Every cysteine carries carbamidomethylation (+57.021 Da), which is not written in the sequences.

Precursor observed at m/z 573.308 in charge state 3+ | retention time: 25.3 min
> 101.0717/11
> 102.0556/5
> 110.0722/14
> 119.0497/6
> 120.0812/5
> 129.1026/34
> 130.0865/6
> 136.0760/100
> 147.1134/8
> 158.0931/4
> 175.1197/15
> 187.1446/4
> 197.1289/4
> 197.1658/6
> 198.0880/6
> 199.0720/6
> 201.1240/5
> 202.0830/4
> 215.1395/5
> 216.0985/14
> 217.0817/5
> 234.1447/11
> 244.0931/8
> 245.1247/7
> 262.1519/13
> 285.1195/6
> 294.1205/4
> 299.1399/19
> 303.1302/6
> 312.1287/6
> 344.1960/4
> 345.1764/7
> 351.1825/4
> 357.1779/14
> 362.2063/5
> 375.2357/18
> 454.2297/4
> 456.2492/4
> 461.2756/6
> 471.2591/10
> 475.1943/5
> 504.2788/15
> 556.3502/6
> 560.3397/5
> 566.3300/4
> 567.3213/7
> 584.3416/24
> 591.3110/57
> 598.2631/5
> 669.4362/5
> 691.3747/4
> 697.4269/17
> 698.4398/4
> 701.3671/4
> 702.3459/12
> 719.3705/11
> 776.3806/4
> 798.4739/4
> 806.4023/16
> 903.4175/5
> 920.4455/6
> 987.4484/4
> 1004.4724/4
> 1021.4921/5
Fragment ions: 591.3110: y5, 584.3416: b5, 375.2357: y3, 697.4269: b6, 806.4023: y7, 175.1197: y1, 504.2788: y4, 216.0985: int(TN), 357.1779: int(NEL), 262.1519: y2, 702.3459: y6-NH3, 719.3705: y6, 101.0717: Q immonium, 471.2591: b4, 244.0931: int(NE), 245.1247: y2-NH3, 556.3502: a5, 920.4455: y8, 285.1195: int(TNS-H2O), 198.0880: int(TN-H2O), 199.0720: int(SE-H2O), 303.1302: int(TNS), 215.1395: int(IT), 217.0817: int(SE), 102.0556: E immonium, 1021.4921: y9, 201.1240: int(IS), 903.4175: y8-NH3, 187.1446: int(IT-CO), 202.0830: int(NS), 454.2297: b4-NH3, 197.1289: int(IT-H2O), 1004.4724: y9-NH3, 566.3300: b5-H2O, 456.2492: int(VNEL), 158.0931: y1-NH3, 351.1825: y6-H2O²⁺, 798.4739: b7
Sequences that fit:
1) KVNELITNSQSEISR (0.99)
Elemental formula: C71H124N22O27 | Share of listed intensity explained: 56% | Source protein: Coiled-coil domain-containing protein 40 (CCDC40, Q4G0X9) | Protein's organism: Homo sapiens | Neutral mass: 1716.902 Da | Residues the ladder does not order: K1-E4

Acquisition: The sample material stems from Homo sapiens. Experimental condition: material: ejaculated spermatozoa. The peptides result from digestion with trypsin. The method of fragmentation was HCD.